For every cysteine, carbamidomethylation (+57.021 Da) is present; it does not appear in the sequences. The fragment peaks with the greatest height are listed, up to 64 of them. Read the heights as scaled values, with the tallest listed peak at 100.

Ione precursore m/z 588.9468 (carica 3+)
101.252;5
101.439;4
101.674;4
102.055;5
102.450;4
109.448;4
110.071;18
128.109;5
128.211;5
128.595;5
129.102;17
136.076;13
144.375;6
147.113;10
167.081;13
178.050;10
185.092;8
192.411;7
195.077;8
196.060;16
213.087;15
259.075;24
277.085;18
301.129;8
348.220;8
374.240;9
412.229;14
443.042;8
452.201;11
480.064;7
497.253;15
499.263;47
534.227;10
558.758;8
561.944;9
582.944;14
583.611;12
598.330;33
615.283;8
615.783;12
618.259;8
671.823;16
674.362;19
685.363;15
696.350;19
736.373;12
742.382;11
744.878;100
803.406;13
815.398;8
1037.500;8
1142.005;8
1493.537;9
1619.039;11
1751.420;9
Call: EM[Oxidation]PPKEYAEYHNLK
Match probability: 99%
Chemical formula: C79H117N19O25S | Calculated monoisotopic mass: 1763.8189 Da | Explained intensity: 42% | Backbone bonds with an ion: 7 of 13 | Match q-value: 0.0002 | Neutral mass: 1763.819 Da | Order not shown by the fragments: E1-M2, P4-E6, Y7-A8, Y10-H11, N12-L13
Annotated peaks:
101.252;5 unknown
101.439;4 unknown
101.674;4 unknown
102.055;5 a1
102.450;4 unknown
109.448;4 unknown
110.071;18 immonium H
128.109;5 unknown
128.211;5 unknown
128.595;5 unknown
129.102;17 y1-H2O
136.076;13 immonium Y
144.375;6 unknown
147.113;10 y1
167.081;13 unknown
178.050;10 unknown
185.092;8 unknown
192.411;7 unknown
195.077;8 unknown
196.060;16 unknown
213.087;15 b2-CH4SO
259.075;24 b2-H2O
277.085;18 b2
301.129;8 unknown
348.220;8 unknown
374.240;9 y3
412.229;14 unknown
443.042;8 unknown
452.201;11 unknown
480.064;7 unknown
497.253;15 unknown
499.263;47 unknown
534.227;10 unknown
558.758;8 unknown
561.944;9 unknown
582.944;14 prec-H2O^3+
583.611;12 unknown
598.330;33 unknown
615.283;8 unknown
615.783;12 unknown
618.259;8 unknown
671.823;16 unknown
674.362;19 y5
685.363;15 unknown
696.350;19 y11^2+
736.373;12 unknown
742.382;11 unknown
744.878;100 y12^2+
803.406;13 y6
815.398;8 unknown
1037.500;8 y8
1142.005;8 unknown
1493.537;9 unknown
1619.039;11 unknown
1751.420;9 unknown

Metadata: The sample originates from Prevotella intermedia ATCC 25611 = DSM 20706. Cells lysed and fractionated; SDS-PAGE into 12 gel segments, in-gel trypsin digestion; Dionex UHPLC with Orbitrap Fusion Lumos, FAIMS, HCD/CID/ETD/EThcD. Sample details: strain: ATCC 25611. Enzyme used for proteolysis: trypsin. Analysis was carried out on Orbitrap Fusion Lumos.